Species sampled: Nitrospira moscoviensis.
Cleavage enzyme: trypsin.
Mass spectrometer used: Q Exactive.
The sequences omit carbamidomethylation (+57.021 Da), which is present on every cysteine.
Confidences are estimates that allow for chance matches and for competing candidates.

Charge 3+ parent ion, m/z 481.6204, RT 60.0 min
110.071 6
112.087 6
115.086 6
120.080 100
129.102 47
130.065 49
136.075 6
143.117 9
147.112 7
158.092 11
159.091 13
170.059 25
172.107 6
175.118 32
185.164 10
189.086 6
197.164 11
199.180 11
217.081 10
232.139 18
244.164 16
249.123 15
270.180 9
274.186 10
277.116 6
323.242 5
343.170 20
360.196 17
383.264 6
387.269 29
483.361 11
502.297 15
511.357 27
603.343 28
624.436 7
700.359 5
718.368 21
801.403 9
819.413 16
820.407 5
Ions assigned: 175.118 -> y(1) +R | 274.186 -> y(2) +V | 387.269 -> y(3) +I | 502.297 -> y(4) +D | 603.343 -> y(5) +T | 718.368 -> y(6) +D | 819.413 -> y(7) +T | 511.357 -> b(5) | 624.436 -> b(6) +L | 158.092 -> y(1)-NH3 | 700.359 -> y(6)-H2O | 801.403 -> y(7)-H2O | 323.242 -> b(3)-H2O | 483.361 -> a(5) | 270.180 -> internal LVG | 383.264 -> internal LVGI | 112.087 -> imm(R-NH3)
Rank 1: KLVGILTDTDIVR (99%)
Modifications: none | Formula: C64H115N17O20 | Explained intensity: 37% | Backbone bonds with an ion: 8 of 12 | From protein: CBS domain-containing protein (NITMOv2_1735, A0A0K2GB32) | Residues: 44-56 | Organism: Nitrospira moscoviensis | Neutral mass: 1441.839 Da | Residues the ladder does not order: K1-I5